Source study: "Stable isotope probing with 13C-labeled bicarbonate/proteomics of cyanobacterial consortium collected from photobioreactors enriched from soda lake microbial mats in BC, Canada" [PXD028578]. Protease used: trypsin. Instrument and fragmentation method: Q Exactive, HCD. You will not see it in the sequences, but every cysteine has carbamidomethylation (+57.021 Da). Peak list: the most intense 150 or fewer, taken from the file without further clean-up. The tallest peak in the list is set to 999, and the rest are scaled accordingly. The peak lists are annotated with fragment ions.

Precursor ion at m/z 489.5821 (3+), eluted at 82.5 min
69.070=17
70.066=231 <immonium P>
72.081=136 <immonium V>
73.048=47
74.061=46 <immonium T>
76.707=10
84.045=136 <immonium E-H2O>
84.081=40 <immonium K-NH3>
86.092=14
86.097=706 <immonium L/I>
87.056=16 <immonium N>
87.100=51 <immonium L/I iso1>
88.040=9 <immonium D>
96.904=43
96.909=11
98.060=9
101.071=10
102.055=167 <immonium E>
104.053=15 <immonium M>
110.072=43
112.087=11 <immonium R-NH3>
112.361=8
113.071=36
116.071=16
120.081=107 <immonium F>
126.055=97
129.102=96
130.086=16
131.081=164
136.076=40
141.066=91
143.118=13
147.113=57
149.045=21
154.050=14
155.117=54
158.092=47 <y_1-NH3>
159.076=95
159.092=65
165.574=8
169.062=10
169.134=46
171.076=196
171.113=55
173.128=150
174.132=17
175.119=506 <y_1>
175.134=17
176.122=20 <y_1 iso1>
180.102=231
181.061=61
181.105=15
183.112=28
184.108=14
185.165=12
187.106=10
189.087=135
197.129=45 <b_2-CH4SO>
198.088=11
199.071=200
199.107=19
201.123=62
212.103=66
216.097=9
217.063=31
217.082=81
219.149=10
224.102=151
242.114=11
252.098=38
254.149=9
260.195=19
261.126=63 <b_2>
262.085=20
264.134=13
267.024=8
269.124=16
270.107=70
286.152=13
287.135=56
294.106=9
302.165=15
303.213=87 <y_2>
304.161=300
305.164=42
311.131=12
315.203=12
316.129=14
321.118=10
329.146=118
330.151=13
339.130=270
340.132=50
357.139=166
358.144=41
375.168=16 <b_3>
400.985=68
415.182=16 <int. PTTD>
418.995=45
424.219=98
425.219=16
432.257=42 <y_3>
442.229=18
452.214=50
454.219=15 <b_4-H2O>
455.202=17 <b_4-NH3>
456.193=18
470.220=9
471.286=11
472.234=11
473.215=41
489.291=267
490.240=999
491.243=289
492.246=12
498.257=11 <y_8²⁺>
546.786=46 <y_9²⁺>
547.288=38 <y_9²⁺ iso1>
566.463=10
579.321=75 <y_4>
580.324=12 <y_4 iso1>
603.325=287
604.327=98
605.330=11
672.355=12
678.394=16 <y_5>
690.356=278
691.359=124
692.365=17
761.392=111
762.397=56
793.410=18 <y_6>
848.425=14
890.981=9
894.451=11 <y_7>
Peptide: IM(ox)NPTTDVFEKR
How sure: confident, 99%
Close rivals: none in contention
Modified residues: oxidation on M2; Chemical formula: C63H103N17O21S; Theoretical neutral mass: 1465.7235 Da; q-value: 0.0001; Precursor neutral mass: 1465.724 Da